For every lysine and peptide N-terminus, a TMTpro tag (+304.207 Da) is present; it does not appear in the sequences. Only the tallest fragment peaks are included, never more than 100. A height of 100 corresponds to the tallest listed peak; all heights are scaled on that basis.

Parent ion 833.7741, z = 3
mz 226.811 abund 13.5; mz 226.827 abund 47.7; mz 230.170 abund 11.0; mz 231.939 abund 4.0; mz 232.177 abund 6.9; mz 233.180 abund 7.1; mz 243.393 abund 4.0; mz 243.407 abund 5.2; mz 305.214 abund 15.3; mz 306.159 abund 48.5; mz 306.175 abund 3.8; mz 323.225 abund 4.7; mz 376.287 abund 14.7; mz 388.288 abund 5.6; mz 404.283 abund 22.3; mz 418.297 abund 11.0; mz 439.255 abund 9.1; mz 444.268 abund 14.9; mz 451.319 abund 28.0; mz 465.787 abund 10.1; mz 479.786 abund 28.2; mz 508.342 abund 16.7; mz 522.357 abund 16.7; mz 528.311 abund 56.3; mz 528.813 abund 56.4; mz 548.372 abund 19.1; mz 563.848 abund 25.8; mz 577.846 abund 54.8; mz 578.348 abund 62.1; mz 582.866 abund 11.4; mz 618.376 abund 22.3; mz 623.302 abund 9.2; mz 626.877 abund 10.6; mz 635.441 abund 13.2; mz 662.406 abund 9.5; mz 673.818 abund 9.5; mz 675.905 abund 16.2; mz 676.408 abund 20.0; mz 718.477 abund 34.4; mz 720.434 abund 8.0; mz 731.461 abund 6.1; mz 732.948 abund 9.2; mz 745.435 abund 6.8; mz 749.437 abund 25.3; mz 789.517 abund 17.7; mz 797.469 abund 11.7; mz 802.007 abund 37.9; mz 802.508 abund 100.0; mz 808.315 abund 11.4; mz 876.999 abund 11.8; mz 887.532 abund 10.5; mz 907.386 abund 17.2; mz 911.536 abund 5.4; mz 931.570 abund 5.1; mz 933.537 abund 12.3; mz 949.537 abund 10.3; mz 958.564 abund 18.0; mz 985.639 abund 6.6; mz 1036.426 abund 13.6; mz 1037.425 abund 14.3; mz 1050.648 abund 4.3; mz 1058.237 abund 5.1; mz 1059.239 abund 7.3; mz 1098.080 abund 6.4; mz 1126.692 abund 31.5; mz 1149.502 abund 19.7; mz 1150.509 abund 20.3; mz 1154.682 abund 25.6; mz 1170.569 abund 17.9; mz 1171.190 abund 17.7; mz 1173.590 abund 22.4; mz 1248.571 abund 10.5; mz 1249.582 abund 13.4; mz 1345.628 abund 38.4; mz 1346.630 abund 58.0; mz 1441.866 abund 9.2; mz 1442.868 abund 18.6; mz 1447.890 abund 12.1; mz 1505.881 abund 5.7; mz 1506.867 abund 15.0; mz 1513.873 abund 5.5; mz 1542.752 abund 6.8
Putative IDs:
- RISPEAPVPVLEVEEEDMR (99%)
Chemical formula: C102[13C]7H180N26[15N]2O36S
Calculated mass: 2498.3011 Da
Share of listed intensity explained: 45%
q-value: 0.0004
Protein: ADP-heptose synthase (rfaE, Q6MPW9)
Protein's organism: Bdellovibrio bacteriovorus
Residues whose order the peaks leave open: R1-E5, E14-D17, M18-R19
Labelled peaks: tag ion (305.214) | y2 (306.159) | int. PVLE (439.255) | b5(2+) (444.268) | b6(2+) (479.786) | b7(2+) (528.311) | b7(2+) iso1 (528.813) | b8(2+) (577.846) | b8(2+) iso1 (578.348) | b10(2+) (675.905) | b10(2+) iso1 (676.408) | y6 (808.315) | b5 (887.532) | y7 (907.386) | b6 (958.564) | y8 (1036.426) | y8 iso1 (1037.425) | a8 (1126.692) | y9 (1149.502) | y9 iso1 (1150.509) | b8 (1154.682) | y10 (1248.571) | y10 iso1 (1249.582) | y11 (1345.628) | y11 iso1 (1346.630)

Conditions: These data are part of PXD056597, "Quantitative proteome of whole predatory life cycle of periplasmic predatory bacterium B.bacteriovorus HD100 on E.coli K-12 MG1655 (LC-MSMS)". The origin of the sample is Bdellovibrio bacteriovorus HD100. Conditions of this sample: strain: HD100 and K-12 MG1655; material: cell pellet; genotype: wild type; medium: Ca/HEPES buffer. The digesting enzyme was trypsin. Run on Orbitrap Fusion Lumos.